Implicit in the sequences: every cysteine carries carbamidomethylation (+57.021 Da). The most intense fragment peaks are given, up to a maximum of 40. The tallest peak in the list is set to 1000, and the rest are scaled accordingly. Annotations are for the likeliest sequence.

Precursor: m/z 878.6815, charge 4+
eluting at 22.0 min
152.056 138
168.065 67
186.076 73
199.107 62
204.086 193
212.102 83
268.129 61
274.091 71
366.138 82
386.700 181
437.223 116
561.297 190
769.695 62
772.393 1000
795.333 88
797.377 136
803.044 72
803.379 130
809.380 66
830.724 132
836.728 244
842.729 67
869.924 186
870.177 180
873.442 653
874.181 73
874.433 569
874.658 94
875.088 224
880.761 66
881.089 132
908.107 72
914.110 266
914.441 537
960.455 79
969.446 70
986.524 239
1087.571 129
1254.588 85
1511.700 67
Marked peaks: {"y5": 561.297, "y7 +PN": 772.393, "y7^2+": 386.700, "y8 +T": 873.442, "y8^2+": 437.223, "y9 +I": 986.524, "y10 +T": 1087.571, "b2 +TP": 199.107, "b14": 1511.700, "b24^3+": 842.729, "b26^3+ +IT": 914.110, "b18-H2O^2+": 960.455, "b24-H2O^2+": 1254.588, "parent-H2O^4+": 874.181, "int PN": 212.102, "b26^3+ isotope": 914.441}
Assignment: TPTSLHSHTSSTHHPEVTPTSTTTITPNPTSTR [90%]
Modifications: none
Formula: C147H235N45O55
Calculated mass: 3510.6975 Da
Share of listed intensity explained: 54%
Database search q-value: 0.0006
Precursor neutral mass: 3510.697 Da
Order not shown by the fragments: T1-P2, T3-H14, P15-T23, P27-N28, P29-R33

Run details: The peptides come from proteins digested with trypsin. The experiment used HCD for fragmentation.